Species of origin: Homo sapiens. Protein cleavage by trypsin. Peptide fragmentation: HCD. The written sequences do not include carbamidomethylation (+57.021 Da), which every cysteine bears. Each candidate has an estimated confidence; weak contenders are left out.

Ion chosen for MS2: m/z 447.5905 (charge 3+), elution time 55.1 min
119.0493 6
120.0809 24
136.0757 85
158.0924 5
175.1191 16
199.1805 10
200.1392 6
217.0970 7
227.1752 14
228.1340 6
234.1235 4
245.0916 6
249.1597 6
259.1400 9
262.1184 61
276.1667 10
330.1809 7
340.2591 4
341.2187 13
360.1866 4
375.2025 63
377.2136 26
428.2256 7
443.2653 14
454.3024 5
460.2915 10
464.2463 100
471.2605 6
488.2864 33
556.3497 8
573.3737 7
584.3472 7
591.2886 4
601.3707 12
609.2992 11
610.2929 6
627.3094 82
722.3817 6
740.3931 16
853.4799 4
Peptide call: FNILILYSTTR
Est. probability: 99%
Formula: C63H101N15O17
Theoretical neutral mass: 1339.7500 Da
Mass error: -0.2 ppm
Bonds covered: 9 of 10
Species: Homo sapiens
Order taken from the database: F1-N2
Fragment matches: 120.0809 = imm F, 136.0757 = imm Y, 158.0924 = y1-NH3, 175.1191 = y1, 199.1805 = int. IL-CO, 200.1392 = int. NI-CO, 227.1752 = int. IL, 228.1340 = int. NI, 234.1235 = a2, 245.0916 = b2-NH3, 259.1400 = y2-NH3, 262.1184 = b2, 276.1667 = y2, 340.2591 = int. ILI, 341.2187 = int. NIL, 360.1866 = y3-NH3, 375.2025 = b3, 377.2136 = y3, 454.3024 = int. NILI, 460.2915 = a4, 464.2463 = y4, 471.2605 = b4-NH3, 488.2864 = b4, 573.3737 = a5, 584.3472 = b5-NH3, 601.3707 = b5, 609.2992 = y5-H2O, 627.3094 = y5, 722.3817 = y6-H2O, 740.3931 = y6, 853.4799 = y7